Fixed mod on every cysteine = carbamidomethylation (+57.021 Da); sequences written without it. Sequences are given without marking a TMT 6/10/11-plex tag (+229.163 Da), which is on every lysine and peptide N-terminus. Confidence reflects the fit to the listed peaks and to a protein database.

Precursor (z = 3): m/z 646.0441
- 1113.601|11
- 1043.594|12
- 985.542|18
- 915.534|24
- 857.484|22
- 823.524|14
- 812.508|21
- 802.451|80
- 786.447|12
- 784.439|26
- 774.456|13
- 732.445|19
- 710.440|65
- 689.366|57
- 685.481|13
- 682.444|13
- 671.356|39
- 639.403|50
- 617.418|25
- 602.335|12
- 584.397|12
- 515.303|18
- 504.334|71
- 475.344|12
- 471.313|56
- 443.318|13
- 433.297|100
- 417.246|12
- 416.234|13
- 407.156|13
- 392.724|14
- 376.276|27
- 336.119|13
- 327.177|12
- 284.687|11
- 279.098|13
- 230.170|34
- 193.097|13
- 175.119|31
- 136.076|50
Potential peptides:
* AGLPAAIQQAQQILER | 0.99
Mods: only the fixed ones
Theoretical neutral mass: 1935.1104 Da
Error: +0.0 ppm
Precursor neutral mass: 1935.110 Da
Residues the ladder does not order: A1-L3, P4-A5, Q11-I13, L14-E15
Identified fragments: 175.119 y1, 417.246 y3, 786.447 y6, 857.484 y7, 985.542 y8, 1113.601 y9, 471.313 b3, 639.403 b5, 710.440 b6, 823.524 b7, 443.318 a3, 682.444 a6, 230.170 cleaved tag
Likely co-fragmented peptide: DAVSSLIAGYDLAGK/3 at m/z 646.70, with 376.276 y1, 416.234 b2, 433.297 y2, 504.334 y3, 515.303 b3, 602.335 b4, 617.418 y4, 689.366 b5, 732.445 y5, 802.451 b6, 915.534 b7, 1043.594 b9

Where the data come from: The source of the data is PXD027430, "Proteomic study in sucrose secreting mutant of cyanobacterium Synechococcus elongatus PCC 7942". The sample was sourced from Synechococcus elongatus PCC 7942 = FACHB-805. Protein cleavage by trypsin. The instrument was Q Exactive HF.